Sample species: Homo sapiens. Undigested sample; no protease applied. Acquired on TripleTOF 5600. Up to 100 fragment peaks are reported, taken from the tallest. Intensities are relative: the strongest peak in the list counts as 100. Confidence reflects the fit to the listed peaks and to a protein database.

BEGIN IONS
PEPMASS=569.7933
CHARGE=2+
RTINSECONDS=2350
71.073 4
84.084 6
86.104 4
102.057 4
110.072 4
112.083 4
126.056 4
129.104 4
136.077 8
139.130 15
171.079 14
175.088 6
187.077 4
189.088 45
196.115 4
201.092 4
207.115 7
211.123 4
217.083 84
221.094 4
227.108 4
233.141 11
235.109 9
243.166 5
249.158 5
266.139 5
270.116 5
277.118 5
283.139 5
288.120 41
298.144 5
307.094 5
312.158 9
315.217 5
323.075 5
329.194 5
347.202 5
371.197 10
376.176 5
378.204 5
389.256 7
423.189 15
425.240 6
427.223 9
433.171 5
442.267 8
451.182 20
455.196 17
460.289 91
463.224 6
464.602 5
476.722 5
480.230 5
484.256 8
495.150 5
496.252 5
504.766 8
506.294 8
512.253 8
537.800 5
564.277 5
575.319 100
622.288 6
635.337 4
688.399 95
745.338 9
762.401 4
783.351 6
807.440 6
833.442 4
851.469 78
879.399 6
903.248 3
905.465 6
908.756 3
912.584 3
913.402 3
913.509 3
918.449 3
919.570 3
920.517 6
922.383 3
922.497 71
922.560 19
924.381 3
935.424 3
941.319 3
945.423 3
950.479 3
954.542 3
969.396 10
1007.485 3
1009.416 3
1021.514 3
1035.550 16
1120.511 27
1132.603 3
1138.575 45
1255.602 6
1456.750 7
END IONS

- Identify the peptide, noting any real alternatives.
  SEAYIDARTL (99%)

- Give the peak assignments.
  imm(E) = 102.057, imm(Y) = 136.077, a2 = 189.088, int(AY-28) = 207.115, b2 = 217.083, int(AY) = 235.109, b3 = 288.120, int(ART) = 329.194, y3 = 389.256, a4 = 423.189, b4-18 = 433.171, b4 = 451.182, y4 = 460.289, int(AYID) = 463.224, b5 = 564.277, y5 = 575.319, y6 = 688.399, y7-18 = 833.442, y7 = 851.469, y8-17 = 905.465, y8 = 922.497, b9 = 1007.485, precursor = 1138.575

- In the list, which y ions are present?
  y3, y4, y5, y6, y7 and y8.

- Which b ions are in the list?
  b2, b3, b4, b5 and b9.

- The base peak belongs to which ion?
  The peak at m/z 575.319 is the ion y5, which here means the last 5 residues (DARTL), charge 1+.

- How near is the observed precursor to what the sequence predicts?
  With a calculated m/z of 569.7906, the error comes to +4.8 ppm.